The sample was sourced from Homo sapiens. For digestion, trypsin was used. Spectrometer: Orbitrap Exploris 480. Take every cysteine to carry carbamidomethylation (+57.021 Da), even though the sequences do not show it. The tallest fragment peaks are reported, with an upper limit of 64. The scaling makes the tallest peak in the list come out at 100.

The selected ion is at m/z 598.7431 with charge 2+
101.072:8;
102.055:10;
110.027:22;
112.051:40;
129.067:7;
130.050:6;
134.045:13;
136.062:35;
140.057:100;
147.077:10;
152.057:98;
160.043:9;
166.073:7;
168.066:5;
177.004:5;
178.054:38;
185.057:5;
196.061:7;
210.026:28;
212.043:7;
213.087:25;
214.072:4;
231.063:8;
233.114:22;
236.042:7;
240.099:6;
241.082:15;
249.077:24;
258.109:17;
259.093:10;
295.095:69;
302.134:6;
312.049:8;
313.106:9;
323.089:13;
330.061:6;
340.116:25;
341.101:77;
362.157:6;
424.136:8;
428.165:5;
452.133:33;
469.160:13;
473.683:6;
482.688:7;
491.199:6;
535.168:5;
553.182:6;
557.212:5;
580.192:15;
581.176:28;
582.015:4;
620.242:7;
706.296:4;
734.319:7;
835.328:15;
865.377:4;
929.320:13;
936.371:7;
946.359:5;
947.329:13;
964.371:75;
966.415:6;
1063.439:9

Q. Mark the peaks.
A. 102.055 is immonium E, 134.045 is y1, 231.063 is b2, 233.114 is y2, 362.157 is y3, 473.683 is b8-18(2+), 482.688 is b8(2+), 491.199 is y4, 835.328 is b7, 865.377 is y7, 936.371 is a8, 946.359 is b8-18, 964.371 is b8, 966.415 is y8, 1063.439 is b9

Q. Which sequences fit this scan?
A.
* DDTSRMEEVD (99%)

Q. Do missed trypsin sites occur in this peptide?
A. 1 missed, following R5.

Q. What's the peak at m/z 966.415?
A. m/z 966.415: y8, the last 8 residues (TSRMEEVD), charge 1+.

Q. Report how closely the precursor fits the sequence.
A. Theoretical m/z = 598.7404, thus error = +4.5 ppm.

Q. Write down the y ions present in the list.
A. y1, y2, y3, y4, y7 and y8.